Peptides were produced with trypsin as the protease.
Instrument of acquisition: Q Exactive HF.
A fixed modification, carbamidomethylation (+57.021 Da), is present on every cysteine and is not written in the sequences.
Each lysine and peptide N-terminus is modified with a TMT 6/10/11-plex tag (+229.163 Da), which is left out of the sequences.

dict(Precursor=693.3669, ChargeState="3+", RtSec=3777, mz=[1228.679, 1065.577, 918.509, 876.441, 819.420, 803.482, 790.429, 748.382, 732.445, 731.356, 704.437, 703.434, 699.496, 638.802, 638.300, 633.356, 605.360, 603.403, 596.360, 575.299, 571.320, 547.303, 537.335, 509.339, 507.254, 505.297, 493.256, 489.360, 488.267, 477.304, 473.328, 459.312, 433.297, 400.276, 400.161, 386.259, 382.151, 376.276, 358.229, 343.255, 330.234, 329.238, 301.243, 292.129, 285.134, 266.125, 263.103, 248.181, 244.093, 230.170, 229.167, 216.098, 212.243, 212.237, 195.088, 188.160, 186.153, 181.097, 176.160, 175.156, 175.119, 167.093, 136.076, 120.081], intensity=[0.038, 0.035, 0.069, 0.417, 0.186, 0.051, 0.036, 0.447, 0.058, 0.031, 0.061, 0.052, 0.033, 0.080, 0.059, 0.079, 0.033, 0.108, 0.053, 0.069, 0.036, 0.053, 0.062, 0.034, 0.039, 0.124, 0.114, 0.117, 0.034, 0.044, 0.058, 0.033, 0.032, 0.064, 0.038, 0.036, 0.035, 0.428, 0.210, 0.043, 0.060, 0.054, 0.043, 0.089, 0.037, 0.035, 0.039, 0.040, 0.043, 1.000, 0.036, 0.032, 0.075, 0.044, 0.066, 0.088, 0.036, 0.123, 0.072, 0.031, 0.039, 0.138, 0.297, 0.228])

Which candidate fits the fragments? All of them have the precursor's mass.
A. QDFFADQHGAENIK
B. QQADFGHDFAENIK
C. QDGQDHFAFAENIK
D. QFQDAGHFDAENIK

Candidate D: QFQDAGHFDAENIK. b and y ions matched to peaks: 7 for A, 11 for B, 7 for C and 15 for D.

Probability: 90%
Fragment ions: [(230.170, "cleaved tag"), (748.382, "b4"), (376.276, "y1"), (876.441, "b6"), (120.081, "imm. F"), (358.229, "b1"), (819.420, "b5"), (167.093, "int. GH-28"), (505.297, "b2"), (489.360, "y2"), (603.403, "y3"), (638.802, "b9^2+ isotope"), (633.356, "b3"), (918.509, "y6"), (195.088, "int. GH"), (330.234, "a1"), (638.300, "b9^2+"), (732.445, "y4"), (803.482, "y5"), (477.304, "a2"), (244.093, "int. QD"), (263.103, "int. FD"), (507.254, "b7^2+"), (400.161, "int. HFD"), (285.134, "int. HF"), (266.125, "int. AGH"), (1065.577, "y7"), (488.267, "b2-17"), (605.360, "a3"), (216.098, "int. QD-28"), (731.356, "b4-17")]